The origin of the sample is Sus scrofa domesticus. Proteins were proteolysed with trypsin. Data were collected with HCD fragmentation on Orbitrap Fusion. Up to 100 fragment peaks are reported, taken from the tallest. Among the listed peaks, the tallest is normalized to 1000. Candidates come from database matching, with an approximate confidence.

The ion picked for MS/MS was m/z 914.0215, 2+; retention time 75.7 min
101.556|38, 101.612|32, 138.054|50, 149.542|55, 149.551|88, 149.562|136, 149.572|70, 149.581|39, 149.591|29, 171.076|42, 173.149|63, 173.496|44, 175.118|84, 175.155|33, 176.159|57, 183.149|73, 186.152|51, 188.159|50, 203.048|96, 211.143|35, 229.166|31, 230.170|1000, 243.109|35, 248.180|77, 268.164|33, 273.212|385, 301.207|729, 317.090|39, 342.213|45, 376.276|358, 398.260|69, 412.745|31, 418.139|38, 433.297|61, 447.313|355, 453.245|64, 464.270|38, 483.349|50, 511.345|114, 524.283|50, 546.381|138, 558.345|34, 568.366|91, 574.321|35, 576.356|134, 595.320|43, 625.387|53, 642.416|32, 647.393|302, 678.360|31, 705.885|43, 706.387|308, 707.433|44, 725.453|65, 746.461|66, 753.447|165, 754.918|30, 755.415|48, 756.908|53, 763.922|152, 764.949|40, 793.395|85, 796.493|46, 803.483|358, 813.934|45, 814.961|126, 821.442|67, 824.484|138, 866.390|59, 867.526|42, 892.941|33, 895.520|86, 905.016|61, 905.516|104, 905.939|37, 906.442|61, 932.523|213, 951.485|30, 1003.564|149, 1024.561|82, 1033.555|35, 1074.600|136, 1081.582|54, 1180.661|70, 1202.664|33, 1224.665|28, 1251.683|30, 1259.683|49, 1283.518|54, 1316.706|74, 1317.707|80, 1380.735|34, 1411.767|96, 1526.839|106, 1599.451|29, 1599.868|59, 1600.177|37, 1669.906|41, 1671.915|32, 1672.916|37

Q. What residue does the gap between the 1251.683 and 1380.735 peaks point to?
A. Observed 129.052, residue mass 129.043, matched to glutamate (E).

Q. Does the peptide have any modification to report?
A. Yes, as follows: a TMT 6/10/11-plex tag on the N-terminus and a TMT 6/10/11-plex tag on K15.

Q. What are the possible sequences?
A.
- [TMT6plex]-APLGGQAAEGVAEAK[TMT6plex], firm, 99%

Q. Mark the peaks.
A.
mz,ion
376.276,y1
447.313,y2
576.356,y3
647.393,y4
746.461,y5
803.483,y6
932.523,y7
1003.564,y8
1074.600,y9
1202.664,y10
1259.683,y11
1316.706,y12
1526.839,y14
763.922,y14++
301.207,b1
398.260,b2
511.345,b3
568.366,b4
625.387,b5
753.447,b6
824.484,b7
895.520,b8
1024.561,b9
1081.582,b10
1180.661,b11
1251.683,b12
1380.735,b13
558.345,y3-H2O
1411.767,y13-H2O
706.387,y13-H2O++
754.918,y14-H2O++
755.415,y14-NH3++
273.212,a1
483.349,a3
725.453,a6
796.493,a7
867.526,a8
905.016,p-H2O++
905.516,p-NH3++
183.149,int(PL-CO)
211.143,int(PL)
243.109,int(GGQ)
268.164,int(PLG)
453.245,int(PLGGQ)
524.283,int(PLGGQA)
230.170,intact tag
1317.707,y12 iso1

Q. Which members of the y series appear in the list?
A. y1, y2, y3, y4, y5, y6, y7, y8, y9, y10, y11, y12 and y14.

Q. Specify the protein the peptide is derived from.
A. NADH dehydrogenase [ubiquinone] flavoprotein 3, mitochondrial (NDUFV3, A0A8D0NTX7), residues 351 to 365 (other genes whose proteins hold it: 19).